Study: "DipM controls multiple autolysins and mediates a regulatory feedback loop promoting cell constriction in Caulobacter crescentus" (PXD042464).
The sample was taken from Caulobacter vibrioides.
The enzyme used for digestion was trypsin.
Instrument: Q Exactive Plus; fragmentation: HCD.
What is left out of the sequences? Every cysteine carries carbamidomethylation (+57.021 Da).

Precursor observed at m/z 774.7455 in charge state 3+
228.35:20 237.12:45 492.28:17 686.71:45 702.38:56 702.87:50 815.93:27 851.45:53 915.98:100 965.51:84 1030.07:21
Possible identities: {"TYKVEANIGAPQVAYRESLGR": "highly likely"}
Precursor mass error: +0.8 ppm
Backbone bonds with an ion: 6 of 20
Protein: Elongation factor G (fusA, B8H414)
Taxon: Caulobacter vibrioides
Interpreted peaks: a2 = 237.12 | b4 = 492.28 | y19^3 = 686.71 | y13^2 = 702.38 | y15^2 = 815.93 | y16^2 = 851.45 | y17^2 = 915.98 | y18^2 = 965.51